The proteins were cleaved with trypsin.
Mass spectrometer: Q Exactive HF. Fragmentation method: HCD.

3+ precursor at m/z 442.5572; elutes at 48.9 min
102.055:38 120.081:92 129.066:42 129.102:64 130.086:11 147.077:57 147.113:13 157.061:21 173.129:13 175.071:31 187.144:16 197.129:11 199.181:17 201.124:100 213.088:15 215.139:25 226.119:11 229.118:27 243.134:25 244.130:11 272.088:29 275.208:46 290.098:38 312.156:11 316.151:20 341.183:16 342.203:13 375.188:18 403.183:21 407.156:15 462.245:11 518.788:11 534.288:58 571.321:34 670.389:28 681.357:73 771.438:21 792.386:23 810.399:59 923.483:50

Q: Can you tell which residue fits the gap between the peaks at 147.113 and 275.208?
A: With a residue mass of 128.095, lysine (K) matches the gap of 128.095.

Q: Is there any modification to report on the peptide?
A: No modification to report.

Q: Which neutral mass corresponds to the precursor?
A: The expression (m/z − 1.00728) × 3 evaluates to 1324.650 Da.

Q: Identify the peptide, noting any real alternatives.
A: SSDIIEFGSDKK
How sure: firm, 99%
Alternatives: nothing close

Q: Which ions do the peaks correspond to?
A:
mz,ion
147.113,y1
275.208,y2
534.288,y5
681.357,y6
341.183,y6^2
810.399,y7
923.483,y8
462.245,y8^2
518.788,y9^2
175.071,b2
290.098,b3
403.183,b4
129.102,y1-H2O
130.086,y1-NH3
157.061,b2-H2O
272.088,b3-H2O
147.077,a2
375.188,a4
201.124,int DI-CO
215.139,int IE-CO
229.118,int DI
243.134,int IE
244.130,int DK
316.151,int SDI
342.203,int DII
407.156,int FGSD
102.055,E immonium
120.081,F immonium